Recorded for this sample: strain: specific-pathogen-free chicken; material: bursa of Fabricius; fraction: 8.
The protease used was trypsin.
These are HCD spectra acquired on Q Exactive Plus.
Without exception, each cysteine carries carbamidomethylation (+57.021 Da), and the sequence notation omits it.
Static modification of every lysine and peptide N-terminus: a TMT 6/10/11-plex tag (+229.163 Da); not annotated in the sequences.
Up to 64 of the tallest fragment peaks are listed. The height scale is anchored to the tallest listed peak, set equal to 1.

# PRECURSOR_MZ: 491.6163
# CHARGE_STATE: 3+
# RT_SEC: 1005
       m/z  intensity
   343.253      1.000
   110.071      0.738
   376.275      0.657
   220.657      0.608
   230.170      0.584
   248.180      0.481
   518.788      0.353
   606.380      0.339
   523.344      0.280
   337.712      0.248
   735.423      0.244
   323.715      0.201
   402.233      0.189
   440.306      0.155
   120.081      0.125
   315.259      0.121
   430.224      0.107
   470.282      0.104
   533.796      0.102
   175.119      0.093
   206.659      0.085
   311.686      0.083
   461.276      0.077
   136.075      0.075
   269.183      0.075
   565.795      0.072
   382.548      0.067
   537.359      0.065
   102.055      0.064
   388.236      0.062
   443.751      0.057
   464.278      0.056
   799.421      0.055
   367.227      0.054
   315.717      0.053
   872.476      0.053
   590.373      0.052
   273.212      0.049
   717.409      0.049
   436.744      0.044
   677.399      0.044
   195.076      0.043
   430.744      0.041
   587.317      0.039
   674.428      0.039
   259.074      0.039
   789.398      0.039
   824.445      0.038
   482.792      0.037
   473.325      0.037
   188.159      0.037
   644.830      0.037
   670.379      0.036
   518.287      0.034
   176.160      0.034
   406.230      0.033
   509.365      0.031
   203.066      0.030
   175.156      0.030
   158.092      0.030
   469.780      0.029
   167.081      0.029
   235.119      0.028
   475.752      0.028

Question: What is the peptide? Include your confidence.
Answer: IPPHEM(ox)FK
Match confidence: secure

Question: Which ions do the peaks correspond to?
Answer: immonium E (102.055), immonium H (110.071), immonium F (120.081), intact tag (230.170), int PH (235.119), a1 (315.259), b4^2 (337.712), b1 (343.253), y1 (376.275), b5^2 (402.233), b2 (440.306), precursor-CH4SO^3 (470.282), b6^2 (475.752), a3 (509.365), y2 (523.344), y7-CH4SO^2 (533.796), b3 (537.359), y7^2 (565.795), y3-CH4SO (606.380), y3 (670.379), y4-CH4SO (735.423), y4 (799.421), y5-CH4SO (872.476)

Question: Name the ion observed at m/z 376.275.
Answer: The peak at m/z 376.275 belongs to y1, i.e. the last residue (K), charge 1+.